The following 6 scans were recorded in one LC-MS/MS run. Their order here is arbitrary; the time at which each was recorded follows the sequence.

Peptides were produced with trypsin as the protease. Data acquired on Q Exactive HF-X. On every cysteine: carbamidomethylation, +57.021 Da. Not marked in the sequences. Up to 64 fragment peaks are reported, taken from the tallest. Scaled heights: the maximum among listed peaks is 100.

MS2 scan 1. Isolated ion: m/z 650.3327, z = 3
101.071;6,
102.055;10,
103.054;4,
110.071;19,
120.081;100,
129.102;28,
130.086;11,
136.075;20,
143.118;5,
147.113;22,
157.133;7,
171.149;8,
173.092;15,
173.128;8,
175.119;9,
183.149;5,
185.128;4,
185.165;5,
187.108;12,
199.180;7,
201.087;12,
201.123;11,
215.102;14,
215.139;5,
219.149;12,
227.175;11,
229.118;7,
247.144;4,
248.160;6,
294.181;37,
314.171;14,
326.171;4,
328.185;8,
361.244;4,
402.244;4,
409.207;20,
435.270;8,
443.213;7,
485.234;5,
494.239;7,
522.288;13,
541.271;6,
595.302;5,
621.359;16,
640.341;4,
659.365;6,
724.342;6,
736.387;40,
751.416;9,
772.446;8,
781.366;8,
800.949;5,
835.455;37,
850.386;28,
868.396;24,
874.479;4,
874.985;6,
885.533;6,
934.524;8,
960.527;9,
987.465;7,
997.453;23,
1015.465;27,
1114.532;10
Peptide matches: {"ALLHCEGSFVVDVIDFK": "confident"}
Peak assignments:
147.113  y1
294.181  y2
409.207  y3
522.288  y4
621.359  y5
736.387  y6
835.455  y7
934.524  y8
185.128  b2
435.270  b4
595.302  b5
724.342  b6
781.366  b7
868.396  b8
1015.465  b9
1114.532  b10
129.102  y1-H2O
130.086  y1-NH3
850.386  b8-H2O
997.453  b9-H2O
157.133  a2
987.465  a9
187.108  int. VD-CO
199.180  int. LL-CO
201.123  int. ID-CO
215.102  int. VD
219.149  int. FV-CO
227.175  int. LL
229.118  int. ID
247.144  int. FV
314.171  int. VVD
328.185  int. DVI
443.213  int. DVID
102.055  imm(E)
110.071  imm(H)
120.081  imm(F)
Recorded at 61.5 min

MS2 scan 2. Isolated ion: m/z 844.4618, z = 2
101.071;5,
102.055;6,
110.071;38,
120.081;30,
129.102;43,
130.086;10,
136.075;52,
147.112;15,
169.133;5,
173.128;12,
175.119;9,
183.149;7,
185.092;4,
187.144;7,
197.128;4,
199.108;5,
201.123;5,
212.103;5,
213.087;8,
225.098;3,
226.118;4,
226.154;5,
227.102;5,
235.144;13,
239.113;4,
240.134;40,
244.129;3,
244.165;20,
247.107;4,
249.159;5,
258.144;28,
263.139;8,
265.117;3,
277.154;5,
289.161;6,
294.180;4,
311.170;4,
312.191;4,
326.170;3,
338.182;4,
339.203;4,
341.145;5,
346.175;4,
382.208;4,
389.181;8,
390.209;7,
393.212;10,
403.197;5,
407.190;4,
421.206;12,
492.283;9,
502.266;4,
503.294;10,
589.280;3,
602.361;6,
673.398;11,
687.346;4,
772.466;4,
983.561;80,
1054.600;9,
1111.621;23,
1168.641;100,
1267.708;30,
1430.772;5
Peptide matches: {"GSIYVGGAPNVAVLTGGR": "confident"}
Peak assignments:
175.119  y1
289.161  y3
390.209  y4
503.294  y5
602.361  y6
673.398  y7
772.466  y8
983.561  y10
492.283  y10^2+
1054.600  y11
1111.621  y12
1168.641  y13
1267.708  y14
1430.772  y15
258.144  b3
421.206  b4
240.134  b3-H2O
403.197  b4-H2O
502.266  b5-H2O
687.346  b8-H2O
393.212  a4
173.128  int. SI-CO
201.123  int. SI
212.103  int. PN
226.118  int. GAP
235.144  int. YV-CO
249.159  int. IY-CO
263.139  int. YV
277.154  int. IY
311.170  int. PNV
382.208  int. APNV
136.075  imm(Y)
Recorded at 51.2 min

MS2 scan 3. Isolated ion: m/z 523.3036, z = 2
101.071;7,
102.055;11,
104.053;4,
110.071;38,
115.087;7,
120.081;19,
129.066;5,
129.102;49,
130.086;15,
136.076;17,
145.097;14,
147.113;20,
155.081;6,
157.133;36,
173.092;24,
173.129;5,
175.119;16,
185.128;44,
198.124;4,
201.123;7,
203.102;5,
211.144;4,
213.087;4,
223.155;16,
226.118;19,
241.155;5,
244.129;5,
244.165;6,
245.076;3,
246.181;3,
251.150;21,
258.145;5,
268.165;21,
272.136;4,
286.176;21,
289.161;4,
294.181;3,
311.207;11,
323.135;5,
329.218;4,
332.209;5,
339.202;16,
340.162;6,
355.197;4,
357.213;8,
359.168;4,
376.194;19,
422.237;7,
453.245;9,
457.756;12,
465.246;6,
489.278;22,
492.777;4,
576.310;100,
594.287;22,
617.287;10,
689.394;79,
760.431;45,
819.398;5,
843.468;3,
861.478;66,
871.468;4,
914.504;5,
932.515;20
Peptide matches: {"LATALSLSNR": "confident"}
Peak assignments:
175.119  y1
289.161  y2
376.194  y3
489.278  y4
576.310  y5
689.394  y6
760.431  y7
861.478  y8
932.515  y9
185.128  b2
286.176  b3
357.213  b4
272.136  y2-NH3
359.168  y3-NH3
843.468  y8-H2O
422.237  y8-H2O^2+
914.504  y9-H2O
457.756  y9-H2O^2+
268.165  b3-H2O
339.202  b4-H2O
157.133  a2
329.218  a4
145.097  int. AT-CO
155.081  int. AT-H2O
173.092  int. AT
173.129  int. LS-CO
201.123  int. LS
226.118  int. ATA-H2O
244.129  int. ATA
Recorded at 29.8 min

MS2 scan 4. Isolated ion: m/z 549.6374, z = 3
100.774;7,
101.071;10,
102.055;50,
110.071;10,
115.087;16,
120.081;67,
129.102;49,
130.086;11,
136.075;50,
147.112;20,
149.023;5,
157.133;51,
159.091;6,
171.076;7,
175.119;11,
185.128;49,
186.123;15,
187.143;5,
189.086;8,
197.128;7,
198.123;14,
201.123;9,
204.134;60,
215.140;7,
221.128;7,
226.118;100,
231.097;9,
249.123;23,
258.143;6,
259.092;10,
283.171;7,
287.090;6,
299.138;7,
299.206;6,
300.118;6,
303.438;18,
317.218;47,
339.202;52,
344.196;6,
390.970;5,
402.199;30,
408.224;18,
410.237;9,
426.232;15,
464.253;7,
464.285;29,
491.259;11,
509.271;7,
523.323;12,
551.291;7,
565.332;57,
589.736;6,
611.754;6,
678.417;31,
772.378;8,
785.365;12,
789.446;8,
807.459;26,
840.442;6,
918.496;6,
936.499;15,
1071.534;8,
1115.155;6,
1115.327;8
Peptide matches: {"LAPQLSTEELTFLGK": "confident"}
Peak assignments:
147.112  y1
204.134  y2
317.218  y3
464.285  y4
565.332  y5
283.171  y5^2+
678.417  y6
807.459  y7
936.499  y8
185.128  b2
410.237  b4
523.323  b5
840.442  b8
129.102  y1-H2O
130.086  y1-NH3
186.123  y2-H2O
299.206  y3-H2O
789.446  y7-H2O
918.496  y8-H2O
157.133  a2
171.076  int. ST-H2O
187.143  int. LT-CO
189.086  int. ST
197.128  int. LT-H2O
198.123  int. PQ-CO
201.123  int. LS
215.140  int. LT
221.128  int. TF-CO
226.118  int. PQ
231.097  int. TE
249.123  int. TF
259.092  int. EE
339.202  int. PQL
426.232  int. PQLS
101.071  imm(Q)
102.055  imm(E)
120.081  imm(F)
Recorded at 59.3 min

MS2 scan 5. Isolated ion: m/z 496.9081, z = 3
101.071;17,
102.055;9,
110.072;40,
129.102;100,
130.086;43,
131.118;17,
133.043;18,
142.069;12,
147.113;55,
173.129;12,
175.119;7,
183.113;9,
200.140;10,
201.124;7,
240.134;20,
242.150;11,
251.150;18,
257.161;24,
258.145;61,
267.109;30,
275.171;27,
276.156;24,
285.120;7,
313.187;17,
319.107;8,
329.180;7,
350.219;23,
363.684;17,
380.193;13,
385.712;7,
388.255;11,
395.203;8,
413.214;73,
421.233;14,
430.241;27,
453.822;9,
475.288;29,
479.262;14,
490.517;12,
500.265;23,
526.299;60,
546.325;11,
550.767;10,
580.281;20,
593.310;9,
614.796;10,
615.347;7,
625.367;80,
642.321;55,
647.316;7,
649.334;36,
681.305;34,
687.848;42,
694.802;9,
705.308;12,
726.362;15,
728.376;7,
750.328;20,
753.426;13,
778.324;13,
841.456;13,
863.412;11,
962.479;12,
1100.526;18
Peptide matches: {"ESLCSAAKPDAPSR": "confident"}
Peak assignments:
175.119  y1
430.241  y4
642.321  y6
385.712  y7^2+
841.456  y8
421.233  y8^2+
500.265  y10^2+
580.281  y11^2+
413.214  y4-NH3
102.055  a1
133.043  imm(C(cam))
Recorded at 17.4 min

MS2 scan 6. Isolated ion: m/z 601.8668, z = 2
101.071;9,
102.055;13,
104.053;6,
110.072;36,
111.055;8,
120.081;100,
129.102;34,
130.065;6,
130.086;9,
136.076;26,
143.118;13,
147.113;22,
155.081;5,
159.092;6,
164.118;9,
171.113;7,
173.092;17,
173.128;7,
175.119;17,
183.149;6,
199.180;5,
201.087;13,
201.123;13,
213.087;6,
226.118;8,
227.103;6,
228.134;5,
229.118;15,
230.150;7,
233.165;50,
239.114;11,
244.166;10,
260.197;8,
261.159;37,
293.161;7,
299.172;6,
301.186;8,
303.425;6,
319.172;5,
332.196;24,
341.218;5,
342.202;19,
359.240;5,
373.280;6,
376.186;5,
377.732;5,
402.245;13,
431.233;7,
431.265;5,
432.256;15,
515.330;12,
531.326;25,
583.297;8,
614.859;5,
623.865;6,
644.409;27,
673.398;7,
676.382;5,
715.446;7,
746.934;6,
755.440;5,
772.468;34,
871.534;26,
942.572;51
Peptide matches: {"FLAVQLVISGR": "confident"}
Peak assignments:
175.119  y1
319.172  y3
432.256  y4
531.326  y5
644.409  y6
772.468  y7
871.534  y8
942.572  y9
261.159  b2
332.196  b3
431.265  b4
755.440  y7-NH3
377.732  y7-H2O^2+
233.165  a2
143.118  int. AV-CO
171.113  int. AV
173.128  int. IS-CO
201.123  int. IS
228.134  int. VQ
299.172  int. AVQ
341.218  int. VQL
101.071  imm(Q)
120.081  imm(F)
Recorded at 58.5 min